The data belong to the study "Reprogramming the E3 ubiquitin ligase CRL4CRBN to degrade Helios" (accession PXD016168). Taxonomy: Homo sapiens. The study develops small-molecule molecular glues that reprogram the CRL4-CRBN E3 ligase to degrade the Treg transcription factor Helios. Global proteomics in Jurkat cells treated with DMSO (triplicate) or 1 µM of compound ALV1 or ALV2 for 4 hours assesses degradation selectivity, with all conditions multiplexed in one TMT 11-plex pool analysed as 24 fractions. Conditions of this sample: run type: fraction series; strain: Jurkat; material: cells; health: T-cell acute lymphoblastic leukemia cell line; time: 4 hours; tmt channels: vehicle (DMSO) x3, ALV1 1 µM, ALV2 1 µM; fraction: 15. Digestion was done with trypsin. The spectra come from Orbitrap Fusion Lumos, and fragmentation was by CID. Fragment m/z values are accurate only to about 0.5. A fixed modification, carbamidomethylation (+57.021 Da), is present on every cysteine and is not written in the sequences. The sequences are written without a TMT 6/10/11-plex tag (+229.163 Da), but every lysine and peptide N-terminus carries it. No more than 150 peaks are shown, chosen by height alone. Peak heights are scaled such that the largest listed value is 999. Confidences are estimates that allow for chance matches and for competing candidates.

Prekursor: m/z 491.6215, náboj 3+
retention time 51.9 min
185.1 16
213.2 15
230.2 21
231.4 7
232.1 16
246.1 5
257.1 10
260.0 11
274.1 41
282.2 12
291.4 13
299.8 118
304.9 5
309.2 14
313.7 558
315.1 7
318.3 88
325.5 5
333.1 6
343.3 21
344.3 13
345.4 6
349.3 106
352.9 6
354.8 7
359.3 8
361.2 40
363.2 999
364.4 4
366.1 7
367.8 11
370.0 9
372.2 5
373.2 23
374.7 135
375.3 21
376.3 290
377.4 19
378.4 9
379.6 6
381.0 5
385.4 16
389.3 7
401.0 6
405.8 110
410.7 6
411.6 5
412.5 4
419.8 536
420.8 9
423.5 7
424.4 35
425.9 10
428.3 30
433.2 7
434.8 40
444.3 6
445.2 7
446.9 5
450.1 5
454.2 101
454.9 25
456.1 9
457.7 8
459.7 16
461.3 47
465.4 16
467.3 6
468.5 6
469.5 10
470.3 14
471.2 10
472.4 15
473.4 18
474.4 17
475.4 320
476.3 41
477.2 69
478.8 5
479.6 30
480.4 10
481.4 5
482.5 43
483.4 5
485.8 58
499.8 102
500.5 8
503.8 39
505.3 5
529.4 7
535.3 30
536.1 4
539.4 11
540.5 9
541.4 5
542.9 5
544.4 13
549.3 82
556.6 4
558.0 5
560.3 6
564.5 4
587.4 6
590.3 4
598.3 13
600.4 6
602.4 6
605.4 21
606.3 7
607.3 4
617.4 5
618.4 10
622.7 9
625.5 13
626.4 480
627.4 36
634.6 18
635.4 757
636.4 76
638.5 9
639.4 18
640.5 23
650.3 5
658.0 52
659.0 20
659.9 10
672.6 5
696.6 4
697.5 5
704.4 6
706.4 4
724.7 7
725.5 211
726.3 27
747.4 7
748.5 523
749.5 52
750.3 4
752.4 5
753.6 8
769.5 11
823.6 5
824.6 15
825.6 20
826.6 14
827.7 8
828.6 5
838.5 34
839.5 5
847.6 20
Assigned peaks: [(363.2, "b4(2+)"), (635.4, "y3"), (313.7, "b3(2+)"), (419.8, "b5(2+)"), (748.5, "y4"), (626.4, "b3"), (475.4, "y2"), (376.3, "y1"), (725.5, "b4"), (374.7, "y4(2+)"), (499.8, "b6(2+)"), (318.3, "y3(2+)"), (549.3, "b7(2+)"), (636.4, "y3 isotope"), (749.5, "y4 isotope"), (461.3, "a2"), (476.3, "y2 isotope"), (361.2, "b1"), (627.4, "b3 isotope"), (424.4, "y5(2+)"), (838.5, "b5"), (726.3, "b4 isotope"), (847.6, "y5"), (377.4, "y1 isotope"), (839.5, "b5 isotope")]
Top candidate: MQHVICVK
Assignment confidence: almost certain, 99%
Mods: only the fixed ones | Theoretical neutral mass: 1471.8409 Da | Precursor error: +1.2 ppm | Share of listed intensity explained: 74% | Cleavages seen: 6 of 7 | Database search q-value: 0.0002 | Source protein: DDB1- and CUL4-associated factor 13 (DCAF13, Q9NV06) | Protein's organism: Homo sapiens | Stretches of unproven order: Q2-H3